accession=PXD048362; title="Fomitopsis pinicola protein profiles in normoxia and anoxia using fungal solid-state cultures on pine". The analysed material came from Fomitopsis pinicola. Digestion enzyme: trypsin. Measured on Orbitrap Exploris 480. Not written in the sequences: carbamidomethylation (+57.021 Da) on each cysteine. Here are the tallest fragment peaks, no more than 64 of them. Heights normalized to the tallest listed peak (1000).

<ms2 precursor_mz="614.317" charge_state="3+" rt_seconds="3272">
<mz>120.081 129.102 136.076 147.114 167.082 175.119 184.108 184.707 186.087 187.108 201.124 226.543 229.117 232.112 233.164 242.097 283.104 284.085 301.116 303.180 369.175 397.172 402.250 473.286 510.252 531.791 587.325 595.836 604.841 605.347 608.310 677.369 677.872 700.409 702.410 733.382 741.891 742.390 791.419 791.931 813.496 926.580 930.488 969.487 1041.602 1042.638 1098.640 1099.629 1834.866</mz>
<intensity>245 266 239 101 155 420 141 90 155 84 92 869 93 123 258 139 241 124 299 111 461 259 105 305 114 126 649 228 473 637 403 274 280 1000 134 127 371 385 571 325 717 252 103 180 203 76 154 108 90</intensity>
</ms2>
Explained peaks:
* 175.119 = y1
* 402.250 = y3
* 473.286 = y4
* 531.791 = y9 2+
* 595.836 = y10 2+
* 677.369 = y11 2+
* 741.891 = y12 2+
* 791.419 = y13 2+
* 587.325 = y10-NH3 2+
* 733.382 = y12-NH3 2+
* 242.097 = b2-H2O
* 232.112 = a2
* 608.310 = precursor-H2O 3+
* 120.081 = imm(F)
* 136.076 = imm(Y)
* 677.872 = y11 2+ iso1
* 742.390 = y12 2+ iso1
Candidates, best first:
- QMVEYKEFLAEAARR: 99%
Modified residues: none
Formula: C81H129N23O24S
Calculated monoisotopic mass: 1839.9302 Da
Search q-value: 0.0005
Protein: Probable threonine--tRNA ligase, cytoplasmic (FOMPIDRAFT_1026618, S8F2H6)
Residues: 305-319
Residues the ladder does not order: Q1-M2, E7-E11, A13-R14
Probable second peptide in the scan: QGDILLNAVQR [z=2] - b2 186.087, b3 301.116, y2 303.180, y6 700.409, y7 813.496, y8 926.580, y9 1041.602